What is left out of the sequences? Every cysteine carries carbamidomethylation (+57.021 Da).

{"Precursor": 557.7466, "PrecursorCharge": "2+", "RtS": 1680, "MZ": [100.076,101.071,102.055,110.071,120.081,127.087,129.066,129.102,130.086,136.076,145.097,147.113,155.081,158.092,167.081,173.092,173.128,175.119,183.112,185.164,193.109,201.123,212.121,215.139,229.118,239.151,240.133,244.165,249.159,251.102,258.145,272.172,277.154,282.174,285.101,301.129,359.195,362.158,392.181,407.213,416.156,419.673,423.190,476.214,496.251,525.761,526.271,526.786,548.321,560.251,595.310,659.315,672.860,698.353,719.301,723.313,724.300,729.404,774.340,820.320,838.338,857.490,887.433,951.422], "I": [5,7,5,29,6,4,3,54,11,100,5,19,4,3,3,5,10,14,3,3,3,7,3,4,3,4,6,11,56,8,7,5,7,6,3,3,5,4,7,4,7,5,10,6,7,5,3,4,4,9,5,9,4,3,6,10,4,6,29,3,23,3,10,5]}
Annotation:
136.076  imm(Y)
249.159  a2
129.102  y1-18
110.071  imm(H)
774.340  y6-64
838.338  y6
147.113  y1
130.086  y1-17
423.190  y3
723.313  y5
659.315  y5-64
560.251  y4
201.123  int. LD-28
496.251  y4-64
277.154  b2
416.156  int. DYH
258.145  y2-18
392.181  b3
476.214  y7^2+
102.055  imm(E)
951.422  y7
419.673  y6^2+
362.158  y5^2+
301.129  int. YH
820.320  y6-18
285.101  int. HM(ox)
229.118  int. LD
Sequences that fit:
- YLDYHM(ox)EK - 0.99
Modifications: oxidation on M6
Formula: C50H71N11O16S
Calculated monoisotopic mass: 1113.4801 Da
Error: -1.3 ppm
Bond coverage: 6 of 7
Residues the ladder does not order: M6-E7

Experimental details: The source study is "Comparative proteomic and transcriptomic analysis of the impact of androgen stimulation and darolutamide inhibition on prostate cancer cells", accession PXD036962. Taxonomy: Homo sapiens. Conditions of this sample: strain: VCaP; material: prostate cancer cell line. Digestion enzyme: trypsin. Acquisition: HCD on Q Exactive Plus.